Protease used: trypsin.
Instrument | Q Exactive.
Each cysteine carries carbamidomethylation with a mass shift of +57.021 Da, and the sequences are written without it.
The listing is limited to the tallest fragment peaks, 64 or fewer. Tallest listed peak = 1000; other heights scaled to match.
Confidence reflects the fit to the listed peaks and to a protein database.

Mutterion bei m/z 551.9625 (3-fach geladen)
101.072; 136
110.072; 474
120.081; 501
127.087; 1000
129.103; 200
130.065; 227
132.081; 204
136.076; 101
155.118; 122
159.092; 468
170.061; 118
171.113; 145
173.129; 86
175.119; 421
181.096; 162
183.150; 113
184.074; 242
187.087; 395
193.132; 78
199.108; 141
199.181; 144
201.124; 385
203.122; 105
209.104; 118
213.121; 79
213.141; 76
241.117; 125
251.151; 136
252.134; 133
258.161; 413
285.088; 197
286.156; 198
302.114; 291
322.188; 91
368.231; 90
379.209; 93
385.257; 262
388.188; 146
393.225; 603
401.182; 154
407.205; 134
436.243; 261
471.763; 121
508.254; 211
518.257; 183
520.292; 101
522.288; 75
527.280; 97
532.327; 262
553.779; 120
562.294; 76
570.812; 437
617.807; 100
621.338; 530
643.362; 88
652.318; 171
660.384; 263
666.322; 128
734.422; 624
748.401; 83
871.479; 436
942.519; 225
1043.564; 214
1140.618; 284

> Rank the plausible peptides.
VWDLPTAHLIDAFR (prob. 99%)

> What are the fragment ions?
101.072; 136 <unknown>
110.072; 474 <H immonium>
120.081; 501 <F immonium>
127.087; 1000 <unknown>
129.103; 200 <unknown>
130.065; 227 <unknown>
132.081; 204 <unknown>
136.076; 101 <unknown>
155.118; 122 <unknown>
159.092; 468 <W immonium>
170.061; 118 <unknown>
171.113; 145 <int(PT-CO)>
173.129; 86 <unknown>
175.119; 421 <y1>
181.096; 162 <int(PT-H2O)>
183.150; 113 <unknown>
184.074; 242 <unknown>
187.087; 395 <unknown>
193.132; 78 <unknown>
199.108; 141 <int(PT)>
199.181; 144 <unknown>
201.124; 385 <unknown>
203.122; 105 <unknown>
209.104; 118 <int(AH)>
213.121; 79 <unknown>
213.141; 76 <unknown>
241.117; 125 <unknown>
251.151; 136 <int(HL)>
252.134; 133 <unknown>
258.161; 413 <a2>
285.088; 197 <unknown>
286.156; 198 <b2>
302.114; 291 <int(WD)>
322.188; 91 <y2>
368.231; 90 <unknown>
379.209; 93 <unknown>
385.257; 262 <unknown>
388.188; 146 <unknown>
393.225; 603 <y3>
401.182; 154 <b3>
407.205; 134 <int(PTAH)>
436.243; 261 <y7 2+>
471.763; 121 <y8 2+>
508.254; 211 <y4>
518.257; 183 <unknown>
520.292; 101 <int(PTAHL)>
522.288; 75 <y9 2+>
527.280; 97 <unknown>
532.327; 262 <unknown>
553.779; 120 <unknown>
562.294; 76 <y10-NH3 2+>
570.812; 437 <y10 2+>
617.807; 100 <unknown>
621.338; 530 <y5>
643.362; 88 <unknown>
652.318; 171 <unknown>
660.384; 263 <unknown>
666.322; 128 <unknown>
734.422; 624 <y6>
748.401; 83 <unknown>
871.479; 436 <y7>
942.519; 225 <y8>
1043.564; 214 <y9>
1140.618; 284 <y10>

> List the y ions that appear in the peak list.
y1, y2, y3, y4, y5, y6, y7, y8, y9 and y10.

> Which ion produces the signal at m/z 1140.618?
Peak m/z 1140.618 -> y10: the last 10 residues (PTAHLIDAFR), charge 1+.

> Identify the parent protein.
WD repeat containing protein 36 (NCU07011, Q7S8D5), residues 745 to 758.

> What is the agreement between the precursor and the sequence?
-1.1 ppm, based on a calculated m/z of 551.9631.